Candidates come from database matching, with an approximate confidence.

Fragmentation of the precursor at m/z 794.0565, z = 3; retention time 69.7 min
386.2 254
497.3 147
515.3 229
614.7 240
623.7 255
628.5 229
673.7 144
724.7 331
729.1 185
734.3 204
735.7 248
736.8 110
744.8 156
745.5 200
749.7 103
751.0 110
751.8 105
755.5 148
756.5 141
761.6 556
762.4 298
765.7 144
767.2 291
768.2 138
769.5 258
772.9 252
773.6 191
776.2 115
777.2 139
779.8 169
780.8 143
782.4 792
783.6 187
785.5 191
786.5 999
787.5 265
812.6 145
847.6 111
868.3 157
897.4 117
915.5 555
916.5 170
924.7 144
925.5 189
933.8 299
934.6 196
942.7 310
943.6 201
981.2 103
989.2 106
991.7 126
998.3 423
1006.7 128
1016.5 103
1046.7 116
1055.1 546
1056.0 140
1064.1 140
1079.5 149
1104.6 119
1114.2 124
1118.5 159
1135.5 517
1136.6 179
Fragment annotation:
y3	386.2
b5 or y4-18	497.3
y4	515.3
y5	628.5
y7	786.5
y7+i	787.5
y8	915.5
y8+i	916.5
y17^2	942.7
b19^2	998.3
y18^2	1006.7
b10	1016.5
b20^2	1055.1
y10-17	1118.5
y10	1135.5
y10+i	1136.6
Candidate: GPTLKPAFGM[Oxidation]TQGYEGTLENPR
Probability correct: 0.99
Modified residues: oxidation on M10; Molecular formula: C104H162N28O34S; Protein match: Isoform 3 of Titin (Ttn, A2ASS6-3); Protein positions: 4685-4706; Residues the ladder does not order: G1-L4, P6-M10, T11-Q12, G13-Y14, G16-T17, P21-R22

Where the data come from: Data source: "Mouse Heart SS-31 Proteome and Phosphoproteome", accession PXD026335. Sample origin: Mus musculus. Experimental condition: material: heart; extract: phosphopeptide enrichment (Fe-IMAC); method: LTQ Orbitrap Velos, CID ion trap MS/MS. Digestion of the proteins employed trypsin. Fragmentation mode: CID. Fragment tolerance: 0.5 m/z.